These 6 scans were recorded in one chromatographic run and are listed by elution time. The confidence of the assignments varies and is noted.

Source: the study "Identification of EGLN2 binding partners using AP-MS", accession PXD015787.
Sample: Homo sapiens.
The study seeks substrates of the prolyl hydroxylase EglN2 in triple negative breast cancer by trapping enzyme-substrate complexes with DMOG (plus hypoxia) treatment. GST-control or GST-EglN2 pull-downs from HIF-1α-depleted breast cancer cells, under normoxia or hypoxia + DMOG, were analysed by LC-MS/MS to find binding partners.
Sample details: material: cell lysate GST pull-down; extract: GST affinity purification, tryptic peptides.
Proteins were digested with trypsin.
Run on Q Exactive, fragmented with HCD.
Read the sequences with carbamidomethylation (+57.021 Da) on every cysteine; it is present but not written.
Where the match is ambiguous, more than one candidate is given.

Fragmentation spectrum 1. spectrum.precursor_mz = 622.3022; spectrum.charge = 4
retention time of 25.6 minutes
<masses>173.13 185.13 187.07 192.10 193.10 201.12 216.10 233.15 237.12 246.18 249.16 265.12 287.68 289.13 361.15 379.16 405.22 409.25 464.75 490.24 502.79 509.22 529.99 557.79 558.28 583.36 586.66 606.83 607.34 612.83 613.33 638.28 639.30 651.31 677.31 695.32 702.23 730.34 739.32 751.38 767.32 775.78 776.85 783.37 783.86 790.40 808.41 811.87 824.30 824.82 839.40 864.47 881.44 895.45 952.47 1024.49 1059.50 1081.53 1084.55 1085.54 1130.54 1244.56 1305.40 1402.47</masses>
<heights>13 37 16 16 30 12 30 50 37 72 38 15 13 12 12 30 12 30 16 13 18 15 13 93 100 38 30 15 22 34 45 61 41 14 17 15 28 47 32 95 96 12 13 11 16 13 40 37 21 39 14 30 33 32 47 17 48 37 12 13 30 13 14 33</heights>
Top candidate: CK[Carbamyl]YISLIYTNYEAGKDDYVK
Reliability: 35%
Runners-up: [Carbamyl]-CKYISLIYTNYEAGKDDYVK, probability 20%
Ion assignments (best match): 246.18 = y2; 409.25 = y3; 639.30 = y5; 651.31 = y11²⁺; 677.31 = b5-H2O; 695.32 = b5; 783.37 = y13²⁺; 783.86 = y13²⁺ isotope; 790.40 = b6-H2O; 808.41 = b6; 895.45 = y8; 1024.49 = y9; 1084.55 = b8

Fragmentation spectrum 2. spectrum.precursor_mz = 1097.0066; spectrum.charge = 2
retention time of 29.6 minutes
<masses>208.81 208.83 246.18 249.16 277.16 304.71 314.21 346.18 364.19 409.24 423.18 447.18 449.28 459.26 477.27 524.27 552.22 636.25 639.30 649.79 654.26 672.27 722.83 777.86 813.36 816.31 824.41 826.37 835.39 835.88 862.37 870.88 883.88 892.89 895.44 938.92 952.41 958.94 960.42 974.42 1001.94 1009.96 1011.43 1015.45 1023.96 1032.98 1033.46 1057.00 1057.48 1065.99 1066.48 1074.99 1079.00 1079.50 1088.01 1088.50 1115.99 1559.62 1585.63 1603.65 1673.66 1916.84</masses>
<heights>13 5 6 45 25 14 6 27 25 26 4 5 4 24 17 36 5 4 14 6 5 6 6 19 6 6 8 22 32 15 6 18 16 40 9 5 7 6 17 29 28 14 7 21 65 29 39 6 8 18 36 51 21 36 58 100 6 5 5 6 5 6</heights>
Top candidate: YISLIYTNYEAGKDDYVK plus a calcium ion in place of two protons (+37.947 Da), site not determined
Reliability: 90%
Ion assignments: 246.18 = y2; 249.16 = a2; 277.16 = b2; 314.21 = int. ISL; 346.18 = b3-H2O; 364.19 = b3; 409.24 = y3; 449.28 = a4; 459.26 = b4-H2O; 477.27 = b4; 524.27 = y4; 639.30 = y5; 777.86 = b13²⁺; 824.41 = y7; 826.37 = b14-H2O²⁺; 835.39 = b14²⁺; 883.88 = b15-H2O²⁺; 892.89 = b15²⁺; 895.44 = y8; 958.94 = y16²⁺; 974.42 = b16²⁺; 1015.45 = b17-NH3²⁺; 1023.96 = b17²⁺; 1088.01 = precursor-H2O²⁺; 1088.50 = precursor-NH3²⁺; 1585.63 = y13-H2O; 1603.65 = y13; 1916.84 = y16

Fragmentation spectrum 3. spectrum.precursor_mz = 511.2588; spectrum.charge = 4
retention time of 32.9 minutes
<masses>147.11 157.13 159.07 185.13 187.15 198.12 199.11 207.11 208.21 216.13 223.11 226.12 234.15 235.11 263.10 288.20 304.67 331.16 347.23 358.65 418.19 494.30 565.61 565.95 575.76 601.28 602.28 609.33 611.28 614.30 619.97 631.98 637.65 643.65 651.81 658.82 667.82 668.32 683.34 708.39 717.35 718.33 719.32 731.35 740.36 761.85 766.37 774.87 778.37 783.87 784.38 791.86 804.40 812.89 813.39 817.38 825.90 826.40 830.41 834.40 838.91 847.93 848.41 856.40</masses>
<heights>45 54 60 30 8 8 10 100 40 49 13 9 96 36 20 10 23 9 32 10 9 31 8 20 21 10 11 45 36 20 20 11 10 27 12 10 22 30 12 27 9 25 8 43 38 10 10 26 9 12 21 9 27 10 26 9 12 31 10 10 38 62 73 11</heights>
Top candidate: IAYSKDFETLKVDFLSK, carrying a calcium ion in place of two protons (+37.947 Da) at an undetermined site
Reliability: 90%
Ion assignments: 147.11 = y1; 157.13 = a2; 185.13 = b2; 207.11 = int. AY-CO; 216.13 = y2-H2O; 234.15 = y2; 235.11 = int. AY; 263.10 = int. DF; 331.16 = b6-NH3²⁺; 347.23 = y3; 494.30 = y4; 565.61 = y14³⁺; 609.33 = y5; 619.97 = y15³⁺; 643.65 = y16³⁺; 658.82 = b11-H2O²⁺; 667.82 = b11²⁺; 668.32 = b11²⁺ isotope; 708.39 = y6; 717.35 = b12²⁺; 731.35 = y12-H2O²⁺; 740.36 = y12²⁺; 774.87 = b13²⁺; 804.40 = y13²⁺; 838.91 = y14-H2O²⁺; 847.93 = y14²⁺

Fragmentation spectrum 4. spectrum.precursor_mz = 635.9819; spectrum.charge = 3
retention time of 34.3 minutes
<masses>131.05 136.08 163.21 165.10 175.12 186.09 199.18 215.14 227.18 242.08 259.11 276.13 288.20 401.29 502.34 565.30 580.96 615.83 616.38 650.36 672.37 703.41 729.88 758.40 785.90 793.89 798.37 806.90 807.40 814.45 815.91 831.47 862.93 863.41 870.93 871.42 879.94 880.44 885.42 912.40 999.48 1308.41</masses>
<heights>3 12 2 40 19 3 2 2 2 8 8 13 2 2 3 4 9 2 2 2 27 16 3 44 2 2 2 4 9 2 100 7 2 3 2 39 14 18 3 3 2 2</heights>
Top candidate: no confident match

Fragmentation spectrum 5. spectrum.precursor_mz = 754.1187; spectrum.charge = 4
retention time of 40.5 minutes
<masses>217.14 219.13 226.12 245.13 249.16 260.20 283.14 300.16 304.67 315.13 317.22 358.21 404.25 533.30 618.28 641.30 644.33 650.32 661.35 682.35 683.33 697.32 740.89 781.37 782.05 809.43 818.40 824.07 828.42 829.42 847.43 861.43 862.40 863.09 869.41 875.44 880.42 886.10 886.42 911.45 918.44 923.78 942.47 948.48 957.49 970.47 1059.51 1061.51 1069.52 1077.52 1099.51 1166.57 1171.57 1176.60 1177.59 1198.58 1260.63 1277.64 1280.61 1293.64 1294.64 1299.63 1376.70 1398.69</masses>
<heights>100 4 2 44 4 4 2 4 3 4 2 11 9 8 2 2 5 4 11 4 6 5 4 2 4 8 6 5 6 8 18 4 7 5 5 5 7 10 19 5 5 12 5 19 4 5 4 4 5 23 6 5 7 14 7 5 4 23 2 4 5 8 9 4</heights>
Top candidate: MLLADQGQSWKEEVVTVETWQEGSLK, carrying a sodium ion in place of a proton (+21.982 Da) at an undetermined site
Reliability: 90%
Ion assignments: 217.14 = a2; 245.13 = b2; 260.20 = y2; 300.16 = int. LAD; 315.13 = int. ADQ; 358.21 = b3; 404.25 = y4; 533.30 = y5; 641.30 = y11-H2O²⁺; 644.33 = y6-NH3; 650.32 = y11²⁺; 661.35 = y6; 781.37 = y20³⁺; 824.07 = y21³⁺; 829.42 = y7-H2O; 847.43 = y7; 862.40 = y22³⁺; 869.41 = y15-H2O²⁺; 886.10 = y23³⁺; 923.78 = y24³⁺; 942.47 = y16²⁺; 948.48 = y8; 1099.51 = y9; 1171.57 = y20²⁺; 1198.58 = y10; 1299.63 = y11; 1398.69 = y12

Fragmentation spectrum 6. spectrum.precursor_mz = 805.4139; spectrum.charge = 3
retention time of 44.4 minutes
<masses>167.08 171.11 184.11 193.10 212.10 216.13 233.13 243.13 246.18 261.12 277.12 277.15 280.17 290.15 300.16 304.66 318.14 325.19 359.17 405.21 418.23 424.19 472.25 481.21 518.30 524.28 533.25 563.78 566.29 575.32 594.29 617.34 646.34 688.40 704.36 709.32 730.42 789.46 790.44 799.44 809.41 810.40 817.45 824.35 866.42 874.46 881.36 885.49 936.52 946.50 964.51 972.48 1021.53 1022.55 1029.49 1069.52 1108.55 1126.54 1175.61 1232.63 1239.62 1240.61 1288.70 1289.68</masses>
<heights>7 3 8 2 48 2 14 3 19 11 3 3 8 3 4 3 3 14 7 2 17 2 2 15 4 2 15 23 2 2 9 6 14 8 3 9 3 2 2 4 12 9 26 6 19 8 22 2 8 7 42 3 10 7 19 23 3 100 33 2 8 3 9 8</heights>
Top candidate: no confident match